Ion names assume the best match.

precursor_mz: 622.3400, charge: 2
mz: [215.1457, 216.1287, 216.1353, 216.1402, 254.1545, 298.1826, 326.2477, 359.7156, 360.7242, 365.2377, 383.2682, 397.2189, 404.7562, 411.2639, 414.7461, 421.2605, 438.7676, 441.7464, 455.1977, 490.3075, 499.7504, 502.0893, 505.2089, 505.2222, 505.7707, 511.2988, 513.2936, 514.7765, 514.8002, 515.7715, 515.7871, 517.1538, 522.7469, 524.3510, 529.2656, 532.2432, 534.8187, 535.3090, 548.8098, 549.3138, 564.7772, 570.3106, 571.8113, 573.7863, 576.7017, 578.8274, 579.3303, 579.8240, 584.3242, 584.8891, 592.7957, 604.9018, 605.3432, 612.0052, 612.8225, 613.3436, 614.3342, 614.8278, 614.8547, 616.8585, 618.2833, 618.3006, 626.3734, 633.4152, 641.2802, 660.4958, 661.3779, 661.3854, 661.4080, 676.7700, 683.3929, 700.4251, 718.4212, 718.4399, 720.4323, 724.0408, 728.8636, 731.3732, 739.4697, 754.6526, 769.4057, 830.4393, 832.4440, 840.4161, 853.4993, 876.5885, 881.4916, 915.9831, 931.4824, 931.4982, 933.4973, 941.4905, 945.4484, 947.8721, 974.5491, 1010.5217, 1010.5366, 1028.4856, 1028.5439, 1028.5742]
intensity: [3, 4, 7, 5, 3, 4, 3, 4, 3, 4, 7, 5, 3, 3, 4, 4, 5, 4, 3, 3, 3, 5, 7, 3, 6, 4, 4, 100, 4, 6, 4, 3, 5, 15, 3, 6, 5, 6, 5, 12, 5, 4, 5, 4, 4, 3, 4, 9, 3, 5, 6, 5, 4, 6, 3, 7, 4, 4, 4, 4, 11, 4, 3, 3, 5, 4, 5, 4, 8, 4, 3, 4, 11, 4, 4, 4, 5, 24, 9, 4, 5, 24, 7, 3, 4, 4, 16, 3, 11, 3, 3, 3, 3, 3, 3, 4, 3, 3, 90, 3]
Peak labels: 216.1353 b2 | 438.7676 b8^2 | 505.2089 y4 | 505.7707 y9-H2O^2 | 513.2936 b5 | 514.7765 y9^2 | 548.8098 b10^2 | 570.3106 y10-NH3^2 | 578.8274 y10^2 | 579.3303 y10^2+i | 613.3436 precursor-H2O^2 | 618.2833 y5 | 731.3732 y6 | 739.4697 b7 | 830.4393 y7 | 931.4824 y8 | 1010.5366 y9-H2O | 1028.5439 y9
Peptide call: SKPTVILHGYE (confidence 0.99)
Modifications: none
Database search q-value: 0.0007
Protein: Cytochrome P450 2C29 (Cyp2c29, Q64458)
Order not shown by the fragments: G9-Y10

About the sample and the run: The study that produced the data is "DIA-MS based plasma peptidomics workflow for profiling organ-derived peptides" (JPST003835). Organism(s): Mus musculus. Sample conditions: material: liver; extract: endogenous peptide extract. Sample preparation did not include digestion with a protease. Recorded on timsTOF HT.